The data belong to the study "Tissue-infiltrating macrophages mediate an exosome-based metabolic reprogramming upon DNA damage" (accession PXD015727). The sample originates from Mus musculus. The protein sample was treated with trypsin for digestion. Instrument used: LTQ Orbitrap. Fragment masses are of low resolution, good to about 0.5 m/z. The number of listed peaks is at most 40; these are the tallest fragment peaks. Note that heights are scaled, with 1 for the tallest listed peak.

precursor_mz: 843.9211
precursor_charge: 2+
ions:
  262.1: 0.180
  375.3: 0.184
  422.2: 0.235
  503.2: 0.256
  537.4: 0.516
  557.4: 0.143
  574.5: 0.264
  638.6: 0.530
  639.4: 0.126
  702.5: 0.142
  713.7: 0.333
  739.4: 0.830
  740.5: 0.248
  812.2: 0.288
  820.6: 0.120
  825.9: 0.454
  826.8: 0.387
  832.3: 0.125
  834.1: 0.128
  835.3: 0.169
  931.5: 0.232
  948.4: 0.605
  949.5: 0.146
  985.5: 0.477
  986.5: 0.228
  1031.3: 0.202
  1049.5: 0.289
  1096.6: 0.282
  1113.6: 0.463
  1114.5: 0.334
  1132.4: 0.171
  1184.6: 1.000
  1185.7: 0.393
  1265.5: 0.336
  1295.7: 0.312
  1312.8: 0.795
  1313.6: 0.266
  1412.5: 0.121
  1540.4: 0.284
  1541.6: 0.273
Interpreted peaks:
| m/z | ion |
|---|---|
| 262.1 | b2 |
| 375.3 | b3 |
| 422.2 | y3 |
| 503.2 | b4 |
| 537.4 | y4 |
| 557.4 | b5-NH3 or y9^2+ |
| 574.5 | b5 |
| 638.6 | y5 |
| 639.4 | y5 13C |
| 702.5 | b6 |
| 713.7 | y12^2+ |
| 739.4 | y6 |
| 740.5 | y6 13C |
| 820.6 | y7-H2O |
| 832.3 | b7-NH3 |
| 835.3 | precursor-H2O^2+ |
| 931.5 | b8-NH3 |
| 948.4 | b8 |
| 949.5 | b8 13C |
| 985.5 | y8 |
| 986.5 | y8 13C |
| 1049.5 | b9 |
| 1096.6 | y9-NH3 |
| 1113.6 | y9 |
| 1114.5 | y9 13C |
| 1184.6 | y10 |
| 1185.7 | y10 13C |
| 1265.5 | b11 |
| 1312.8 | y11 |
| 1313.6 | y11 13C |
| 1412.5 | b12 |
Candidate: [+57.0215]-FGIQAQM[+15.9949]VTTDFQK - 0.70